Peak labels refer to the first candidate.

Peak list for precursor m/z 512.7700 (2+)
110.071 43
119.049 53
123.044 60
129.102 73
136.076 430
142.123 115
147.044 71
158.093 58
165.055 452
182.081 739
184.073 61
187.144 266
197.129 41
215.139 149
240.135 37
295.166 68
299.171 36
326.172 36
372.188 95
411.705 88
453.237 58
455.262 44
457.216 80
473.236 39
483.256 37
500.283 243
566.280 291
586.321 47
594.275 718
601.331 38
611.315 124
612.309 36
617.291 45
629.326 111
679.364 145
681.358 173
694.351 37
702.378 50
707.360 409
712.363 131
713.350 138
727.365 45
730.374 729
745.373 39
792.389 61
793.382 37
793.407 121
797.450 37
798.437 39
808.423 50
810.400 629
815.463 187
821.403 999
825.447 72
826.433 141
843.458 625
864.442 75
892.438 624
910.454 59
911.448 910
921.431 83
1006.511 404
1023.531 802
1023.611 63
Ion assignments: 182.08: y1 +Y; 295.17: y2 +L; 681.36: y6; 810.40: y7 +E; 911.45: y8 +T; 215.14: b2 +IT; 586.32: b5 +EKN; 730.37: b7 +SG; 843.46: b8 +L; 792.39: y7-H2O; 197.13: b2-H2O; 326.17: b3-H2O; 712.36: b7-H2O; 713.35: b7-NH3; 825.45: b8-H2O; 826.43: b8-NH3; 187.14: a2; 702.38: a7; 815.46: a8; 372.19: EKN internal; 473.24: TEKN internal; 136.08: immonium Y
Best candidate: ITEKNSGLY (secure)
Mods: none
Chemical formula: C45H73N11O16
Cleavages seen: 6 of 8
From protein: Cell adhesion molecule CEACAM5 (CEACAM5, P06731)
Order not shown by the fragments: K4-N5, S6-G7

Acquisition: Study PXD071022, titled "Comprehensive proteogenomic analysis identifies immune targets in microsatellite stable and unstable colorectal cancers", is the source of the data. Species of origin: Homo sapiens. The spectra come from peptides that were not subjected to protease digestion. The experiment used Orbitrap Ascend as its mass spectrometer.